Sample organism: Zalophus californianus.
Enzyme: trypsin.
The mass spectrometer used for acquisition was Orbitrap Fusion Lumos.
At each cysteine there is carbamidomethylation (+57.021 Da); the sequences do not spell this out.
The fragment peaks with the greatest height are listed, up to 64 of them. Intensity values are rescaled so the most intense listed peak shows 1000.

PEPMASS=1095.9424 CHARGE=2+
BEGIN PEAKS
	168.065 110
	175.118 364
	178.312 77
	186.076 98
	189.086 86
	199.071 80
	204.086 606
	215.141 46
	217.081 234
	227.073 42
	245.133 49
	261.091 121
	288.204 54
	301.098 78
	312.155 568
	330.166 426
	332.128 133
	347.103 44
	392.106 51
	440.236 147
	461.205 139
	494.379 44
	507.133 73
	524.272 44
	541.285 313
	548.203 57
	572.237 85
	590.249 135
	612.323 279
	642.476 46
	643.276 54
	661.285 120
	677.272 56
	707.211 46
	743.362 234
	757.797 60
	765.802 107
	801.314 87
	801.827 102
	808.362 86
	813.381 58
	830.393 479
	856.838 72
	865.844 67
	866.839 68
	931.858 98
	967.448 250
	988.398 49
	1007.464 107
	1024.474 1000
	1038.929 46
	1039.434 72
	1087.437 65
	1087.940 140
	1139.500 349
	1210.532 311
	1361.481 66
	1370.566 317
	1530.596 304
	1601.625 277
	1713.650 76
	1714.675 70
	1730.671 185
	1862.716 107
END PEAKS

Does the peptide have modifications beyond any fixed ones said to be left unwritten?
The answer is no.

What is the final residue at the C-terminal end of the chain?
Arginine (R)

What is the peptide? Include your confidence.
DTLMEACCADGHSMATQHR
Estimated confidence: 0.99

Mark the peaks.
175.118 [y1] | 189.086 [a2] | 199.071 [b2-H2O] | 217.081 [b2] | 245.133 [internal LM] | 261.091 [internal ME] | 312.155 [b3-H2O] | 330.166 [b3] | 332.128 [internal MEA] | 347.103 [internal CAD] | 392.106 [internal ACC] | 440.236 [y3] | 461.205 [b4] | 507.133 [internal CCAD] | 541.285 [y4] | 572.237 [b5-H2O] | 590.249 [b5] | 612.323 [y5] | 643.276 [b6-H2O] | 661.285 [b6] | 677.272 [y12-NH3^2] | 743.362 [y6] | 765.802 [y13^2] | 801.314 [y14^2] | 830.393 [y7] | 856.838 [y15-H2O^2] | 865.844 [y15^2] | 967.448 [y8] | 1024.474 [y9] | 1087.437 [p-NH3^2] | 1087.940 [p-NH3^2 iso1] | 1139.500 [y10] | 1210.532 [y11] | 1361.481 [b12] | 1370.566 [y12] | 1530.596 [y13] | 1601.625 [y14] | 1713.650 [y15-NH3] | 1730.671 [y15]

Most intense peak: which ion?
m/z 1024.474 represents y9, namely the last 9 residues (GHSMATQHR), charge 1+.

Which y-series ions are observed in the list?
y1, y3, y4, y5, y6, y7, y8, y9, y10, y11, y12, y13, y14 and y15.

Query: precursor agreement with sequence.
The computed m/z is 1095.9428; the error is therefore -0.4 ppm.